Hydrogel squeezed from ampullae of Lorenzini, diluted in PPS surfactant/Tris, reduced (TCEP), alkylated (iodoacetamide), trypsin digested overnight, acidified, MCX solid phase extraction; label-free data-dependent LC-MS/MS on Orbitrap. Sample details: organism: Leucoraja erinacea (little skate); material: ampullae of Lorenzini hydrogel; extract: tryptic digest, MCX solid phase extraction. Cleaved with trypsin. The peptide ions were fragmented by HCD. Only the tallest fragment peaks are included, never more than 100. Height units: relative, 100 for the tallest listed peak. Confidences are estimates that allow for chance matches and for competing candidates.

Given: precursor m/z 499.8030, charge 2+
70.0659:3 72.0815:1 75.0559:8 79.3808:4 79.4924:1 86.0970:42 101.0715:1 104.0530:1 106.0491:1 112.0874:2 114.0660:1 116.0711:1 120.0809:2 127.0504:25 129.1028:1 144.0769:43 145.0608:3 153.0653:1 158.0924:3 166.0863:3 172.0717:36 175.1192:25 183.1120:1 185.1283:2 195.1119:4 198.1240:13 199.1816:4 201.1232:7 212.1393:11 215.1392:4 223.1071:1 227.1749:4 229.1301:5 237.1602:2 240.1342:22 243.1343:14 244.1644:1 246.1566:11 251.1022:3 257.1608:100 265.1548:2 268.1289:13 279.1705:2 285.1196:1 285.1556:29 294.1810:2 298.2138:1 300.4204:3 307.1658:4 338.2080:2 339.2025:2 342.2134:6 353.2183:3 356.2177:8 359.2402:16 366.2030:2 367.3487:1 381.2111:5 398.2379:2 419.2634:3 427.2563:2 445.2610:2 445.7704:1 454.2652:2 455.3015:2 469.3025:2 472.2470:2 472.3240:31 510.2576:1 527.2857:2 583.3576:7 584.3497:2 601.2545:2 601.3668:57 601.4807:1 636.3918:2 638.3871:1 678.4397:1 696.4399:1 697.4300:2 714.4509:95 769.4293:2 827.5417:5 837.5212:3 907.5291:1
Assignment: [Carbamidomethyl]-NLLEILAR, 0.80
Observed mass: 997.591 Da
Ion assignments: 86.0970 imm. L/I, 112.0874 imm. R-NH3, 144.0769 a1, 158.0924 y1-NH3, 172.0717 b1, 175.1192 y1, 185.1283 internal LA, 199.1816 internal LL-CO, 215.1392 internal LE-CO, 227.1749 internal LL, 229.1301 y2-NH3, 243.1343 internal LE, 246.1566 y2, 257.1608 a2, 268.1289 b2-NH3, 285.1556 b2, 298.2138 internal ILA, 338.2080 internal LLE-H2O, 342.2134 y3-NH3, 356.2177 internal LLE, 359.2402 y3, 381.2111 b3-NH3, 398.2379 b3, 427.2563 internal EILA, 455.3015 y4-NH3, 469.3025 internal LLEI, 472.3240 y4, 510.2576 b4-NH3, 527.2857 b4, 583.3576 y5-H2O, 601.3668 y5, 696.4399 y6-H2O, 697.4300 y6-NH3, 714.4509 y6, 827.5417 y7